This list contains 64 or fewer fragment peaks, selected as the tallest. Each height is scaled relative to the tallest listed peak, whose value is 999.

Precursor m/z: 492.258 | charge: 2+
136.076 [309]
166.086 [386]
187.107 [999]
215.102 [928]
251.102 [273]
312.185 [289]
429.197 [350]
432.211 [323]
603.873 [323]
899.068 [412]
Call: DVVDYIIF (prob. 0.75); else anything else (prob. 0.25)
Observed mass: 982.501 Da
Ion assignments: imm(Y) 136.076; y1 166.086; a2 187.107; b2 215.102; b4 429.197

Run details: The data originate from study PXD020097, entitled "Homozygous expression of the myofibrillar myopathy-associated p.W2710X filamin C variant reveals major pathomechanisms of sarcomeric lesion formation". This one is from Mus musculus. Peptides were generated by digestion with trypsin. Data were collected on Q Exactive.